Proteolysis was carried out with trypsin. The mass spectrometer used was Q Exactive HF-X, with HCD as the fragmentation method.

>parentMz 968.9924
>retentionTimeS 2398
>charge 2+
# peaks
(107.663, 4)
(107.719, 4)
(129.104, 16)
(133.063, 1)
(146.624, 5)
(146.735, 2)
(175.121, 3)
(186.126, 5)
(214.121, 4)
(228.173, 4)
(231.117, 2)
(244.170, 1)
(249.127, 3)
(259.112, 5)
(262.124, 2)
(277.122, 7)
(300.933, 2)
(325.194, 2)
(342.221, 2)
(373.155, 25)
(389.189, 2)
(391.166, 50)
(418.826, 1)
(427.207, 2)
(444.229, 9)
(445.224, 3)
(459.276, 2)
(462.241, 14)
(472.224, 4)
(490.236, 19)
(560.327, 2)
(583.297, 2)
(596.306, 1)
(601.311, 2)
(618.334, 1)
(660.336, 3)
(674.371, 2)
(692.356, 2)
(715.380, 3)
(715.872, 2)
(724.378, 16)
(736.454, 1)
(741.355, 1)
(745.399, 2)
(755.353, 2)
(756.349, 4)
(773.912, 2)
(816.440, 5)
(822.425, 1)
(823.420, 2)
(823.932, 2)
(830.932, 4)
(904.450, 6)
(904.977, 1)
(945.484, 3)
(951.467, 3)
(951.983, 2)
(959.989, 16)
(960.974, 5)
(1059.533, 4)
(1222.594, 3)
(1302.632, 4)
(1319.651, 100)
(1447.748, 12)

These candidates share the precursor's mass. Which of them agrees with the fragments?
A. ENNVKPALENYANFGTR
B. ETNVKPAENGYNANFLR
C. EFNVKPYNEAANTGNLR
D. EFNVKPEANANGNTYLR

Candidate C. Matched b and y fragment ions: 2 for A, 2 for B, 18 for C and 13 for D.

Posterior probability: 0.99
Marked peaks:
y1 175.121
NV-CO internal 186.126
NV internal 214.121
VK internal 228.173
a2 249.127
b2-H2O 259.112
FN internal 262.124
b2 277.122
NVK internal 342.221
b3-H2O 373.155
b3 391.166
y4 459.276
a4 462.241
b4-H2O 472.224
b4 490.236
y5 560.327
b5-NH3 601.311
b5 618.334
y12++ 660.336
y6 674.371
b6 715.380
y13-NH3++ 715.872
y13++ 724.378
y7 745.399
y14++ 773.912
y8 816.440
y15-NH3++ 822.425
y15++ 830.932
y9 945.484
precursor-H2O++ 959.989
y10 1059.533
y11 1222.594
y12-NH3 1302.632
y12 1319.651
y13 1447.748